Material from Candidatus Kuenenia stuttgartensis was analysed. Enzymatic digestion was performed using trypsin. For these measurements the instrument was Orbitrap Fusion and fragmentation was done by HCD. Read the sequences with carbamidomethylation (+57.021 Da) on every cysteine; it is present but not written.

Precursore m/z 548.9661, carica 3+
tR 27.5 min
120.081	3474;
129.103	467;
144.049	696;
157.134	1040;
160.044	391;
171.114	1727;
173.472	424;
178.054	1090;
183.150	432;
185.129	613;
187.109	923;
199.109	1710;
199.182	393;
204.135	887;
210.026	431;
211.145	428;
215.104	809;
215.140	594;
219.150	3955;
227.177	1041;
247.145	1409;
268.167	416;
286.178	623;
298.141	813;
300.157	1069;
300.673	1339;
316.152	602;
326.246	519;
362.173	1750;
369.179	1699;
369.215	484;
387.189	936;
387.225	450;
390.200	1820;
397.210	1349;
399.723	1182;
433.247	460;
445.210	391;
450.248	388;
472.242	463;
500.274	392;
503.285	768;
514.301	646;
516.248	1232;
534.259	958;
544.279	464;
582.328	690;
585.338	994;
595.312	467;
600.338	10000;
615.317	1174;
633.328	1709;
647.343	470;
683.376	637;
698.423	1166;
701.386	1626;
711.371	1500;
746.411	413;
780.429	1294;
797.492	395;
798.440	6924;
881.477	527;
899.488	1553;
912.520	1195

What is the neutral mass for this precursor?
Neutral mass = 3 × (m/z − 1.00728) = 1643.876 Da.

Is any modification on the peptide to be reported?
Negative.

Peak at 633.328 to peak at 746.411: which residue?
The gap is 113.083, which matches leucine or isoleucine (L/I), residue mass 113.084.

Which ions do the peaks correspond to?
600.338,y6+
798.440,y8+
219.150,a2+
120.081,imm(F)
390.200,y4+
362.173,b3+
171.114,int LG
199.109,int TP
633.328,b6+
701.386,y7+
899.488,y9+
247.145,b2+
397.210,int TPTP
300.673,y6++
780.429,y8-H2O+
399.723,y8++
615.317,b6-H2O+
300.157,int TPT
157.134,int AI-CO
387.189,int DVTA
187.109,y2-NH3+
204.135,y2+
215.104,int VD
503.285,y5+
582.328,y6-H2O+
683.376,y7-H2O+
286.178,int TAI
185.129,int AI
316.152,y3-NH3+
215.140,int IT
881.477,y9-H2O+
369.215,int TPLG
595.312,int PTPLGE
129.103,y1-H2O+
544.279,b5-H2O+
387.225,int TAIT
183.150,int PL-CO
211.145,int PL
268.167,int PLG
746.411,b7+
450.248,y9++

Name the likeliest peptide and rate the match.
FVDVTAITPTPLGEGK (0.99)

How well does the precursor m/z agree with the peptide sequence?
Calculated m/z: 548.9663; error: -0.3 ppm.